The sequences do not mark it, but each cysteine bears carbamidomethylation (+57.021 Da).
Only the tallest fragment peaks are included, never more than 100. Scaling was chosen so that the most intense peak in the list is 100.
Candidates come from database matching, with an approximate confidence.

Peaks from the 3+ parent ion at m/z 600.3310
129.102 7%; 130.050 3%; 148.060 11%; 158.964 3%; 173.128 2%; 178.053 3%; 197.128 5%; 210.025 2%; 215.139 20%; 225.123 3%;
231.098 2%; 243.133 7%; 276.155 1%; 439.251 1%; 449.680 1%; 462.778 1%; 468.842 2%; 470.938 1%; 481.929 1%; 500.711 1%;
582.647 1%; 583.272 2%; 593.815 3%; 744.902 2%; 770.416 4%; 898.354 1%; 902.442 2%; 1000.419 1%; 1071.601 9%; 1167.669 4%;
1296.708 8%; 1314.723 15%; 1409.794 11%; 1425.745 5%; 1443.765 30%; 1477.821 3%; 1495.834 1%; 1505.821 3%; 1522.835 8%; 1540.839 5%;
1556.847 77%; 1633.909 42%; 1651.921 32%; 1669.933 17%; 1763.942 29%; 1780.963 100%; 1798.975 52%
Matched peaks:
- y1, 148.060
- y2, 276.155
- y9, 1071.601
- y10(2+), 593.815
- y11, 1314.723
- y12, 1443.765
- y12(3+), 481.929
- y13, 1556.847
- y14, 1669.933
- b2, 243.133
- b14, 1651.921
- y1-H2O, 130.050
- y7-NH3, 770.416
- y11-H2O, 1296.708
- y12-H2O, 1425.745
- b2-H2O, 225.123
- b13-H2O, 1505.821
- b14-H2O, 1633.909
- a2, 215.139
- prec, 1798.975
Proposed peptides:
* ELLEKDRQNRLGAKE, 0.99
Formula: C75H131N25O26
Calculated monoisotopic mass: 1797.9697 Da
Bond coverage: 8 of 14
Protein match: Serine/threonine-protein kinase Sgk3 (SGK3, Q96BR1)
Protein positions: 394-408
Measured neutral mass: 1797.971 Da
Order taken from the database: R7-A13

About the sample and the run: The sample was taken from Homo sapiens. Recorded for this sample: strain: Sf9 insect cells (expression host); material: purified recombinant Sgk3 protein; extract: GluC digest. Enzymatic digestion was performed using Glu-C. The peptides were measured on Q Exactive. Where isotope peaks gave a fragment's charge, it was converted to its singly charged m/z.